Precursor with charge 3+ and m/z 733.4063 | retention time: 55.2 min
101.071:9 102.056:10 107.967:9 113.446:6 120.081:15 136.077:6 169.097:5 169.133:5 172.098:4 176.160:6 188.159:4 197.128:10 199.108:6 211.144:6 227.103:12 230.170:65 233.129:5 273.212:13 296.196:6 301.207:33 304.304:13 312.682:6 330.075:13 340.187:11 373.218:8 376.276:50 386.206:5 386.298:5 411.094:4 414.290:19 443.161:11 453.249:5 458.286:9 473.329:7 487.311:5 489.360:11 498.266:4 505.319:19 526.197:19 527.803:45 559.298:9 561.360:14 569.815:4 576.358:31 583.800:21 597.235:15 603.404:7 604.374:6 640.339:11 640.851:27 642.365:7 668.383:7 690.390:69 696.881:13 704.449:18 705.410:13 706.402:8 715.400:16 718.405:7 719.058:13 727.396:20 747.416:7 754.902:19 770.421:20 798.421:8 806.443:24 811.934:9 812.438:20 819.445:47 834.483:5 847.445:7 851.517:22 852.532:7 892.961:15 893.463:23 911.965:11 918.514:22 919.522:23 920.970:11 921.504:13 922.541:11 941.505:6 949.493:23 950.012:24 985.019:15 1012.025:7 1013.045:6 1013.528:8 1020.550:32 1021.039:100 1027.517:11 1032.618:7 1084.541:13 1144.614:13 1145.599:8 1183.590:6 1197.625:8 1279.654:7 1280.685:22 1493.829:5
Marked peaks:
ion	m/z
imm(E)	102.056
imm(F)	120.081
cleaved tag	230.170
a_1	273.212
b_1	301.207
y_1	376.276
a_2	386.298
b_2	414.290
y_2-H2O	487.311
y_2	505.319
b_3	561.360
y_3	576.358
y_8-NH3^2	583.800
y_9^2	640.851
b_4	690.390
y_4	705.410
precursor-H2O^3	727.396
y_11^2	754.902
y_5	806.443
b_5	819.445
y_13^2	892.961
y_13^2 isotope	893.463
b_6	918.514
y_6	919.522
y_14^2	949.493
y_7	1032.618
b_9	1279.654
y_9	1280.685
b_11	1493.829
Best hit: [TMT6plex]-ALFEEVPELLTEAEK[TMT6plex] with a sodium ion in place of a proton (+21.982 Da); the site is not settled
How sure: fairly confident
Protein match: Bifunctional purine biosynthesis protein ATIC (Atic, O35567) | Measured neutral mass: 2197.197 Da

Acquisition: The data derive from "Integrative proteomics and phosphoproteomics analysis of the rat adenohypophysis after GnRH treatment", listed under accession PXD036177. The specimen is from Rattus norvegicus. The sample: material: adenohypophysis; multiplexed conditions: negative control and GnRH (gonadorelin) treated. Proteins were proteolysed with trypsin. These are HCD spectra acquired on Q Exactive HF.